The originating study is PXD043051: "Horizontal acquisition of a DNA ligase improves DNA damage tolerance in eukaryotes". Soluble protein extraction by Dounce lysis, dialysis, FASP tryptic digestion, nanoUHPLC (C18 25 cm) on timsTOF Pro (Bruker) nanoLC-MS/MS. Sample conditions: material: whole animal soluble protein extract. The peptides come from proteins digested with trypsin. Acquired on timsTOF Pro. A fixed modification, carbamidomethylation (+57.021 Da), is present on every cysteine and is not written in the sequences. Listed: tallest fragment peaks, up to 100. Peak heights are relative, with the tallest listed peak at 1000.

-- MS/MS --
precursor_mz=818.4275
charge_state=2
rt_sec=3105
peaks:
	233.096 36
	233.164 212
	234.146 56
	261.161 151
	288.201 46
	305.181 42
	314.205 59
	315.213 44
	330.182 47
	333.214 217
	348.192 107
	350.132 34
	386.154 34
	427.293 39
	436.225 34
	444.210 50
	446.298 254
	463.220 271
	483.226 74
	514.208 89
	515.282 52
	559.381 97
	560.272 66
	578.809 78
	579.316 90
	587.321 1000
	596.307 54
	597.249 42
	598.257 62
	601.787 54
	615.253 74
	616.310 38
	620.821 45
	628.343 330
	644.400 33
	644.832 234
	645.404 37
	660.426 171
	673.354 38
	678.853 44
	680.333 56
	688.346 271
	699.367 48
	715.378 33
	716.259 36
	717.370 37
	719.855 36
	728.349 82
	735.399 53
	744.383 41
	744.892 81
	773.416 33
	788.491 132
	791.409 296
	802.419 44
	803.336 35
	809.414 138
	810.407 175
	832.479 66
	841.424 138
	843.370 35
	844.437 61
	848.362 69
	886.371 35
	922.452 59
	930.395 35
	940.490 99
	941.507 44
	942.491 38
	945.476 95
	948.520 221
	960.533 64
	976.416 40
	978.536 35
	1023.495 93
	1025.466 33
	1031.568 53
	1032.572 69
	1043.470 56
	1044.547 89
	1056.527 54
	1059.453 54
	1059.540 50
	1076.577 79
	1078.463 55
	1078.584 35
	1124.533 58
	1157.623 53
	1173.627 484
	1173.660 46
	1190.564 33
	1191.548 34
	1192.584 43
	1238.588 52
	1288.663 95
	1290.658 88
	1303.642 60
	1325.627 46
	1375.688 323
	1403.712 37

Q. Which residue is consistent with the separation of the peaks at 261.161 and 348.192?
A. Delta = 87.031; match: serine (S) (residue mass 87.032).

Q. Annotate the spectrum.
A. y2+ 234.15, y3+ 333.21, y4+ 446.30, y5+ 559.38, y6+ 660.43, y7+ 788.49, y8+ 948.52, y9+ 1076.58, y10+ 1173.63, y10++ 587.32, y11+ 1288.66, y11++ 644.83, y12+ 1375.69, y12++ 688.35, y13++ 744.89, b2+ 261.16, b3+ 348.19, b4+ 463.22, b5+ 560.27, b7+ 848.36, b8+ 976.42, b10+ 1190.56, b11+ 1303.64, y9-NH3+ 1059.54, y10-NH3++ 578.81, b3-H2O+ 330.18, b9-H2O+ 1059.45, a2+ 233.16, precursor-H2O++ 809.41, internal TLLV 427.29, internal PQCQ 514.21, internal PQCQT 615.25

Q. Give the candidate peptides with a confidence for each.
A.
1. FISDPQCQTLLVSK - 99%

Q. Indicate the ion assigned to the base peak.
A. m/z 587.321 represents y10++, namely the last 10 residues (PQCQTLLVSK), charge 2+.

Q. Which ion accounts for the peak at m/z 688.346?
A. m/z 688.346 is assigned as y12++, that is, the last 12 residues (SDPQCQTLLVSK), charge 2+.

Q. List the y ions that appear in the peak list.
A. y2, y3, y4, y5, y6, y7, y8, y9, y10, y11, y12 and y13.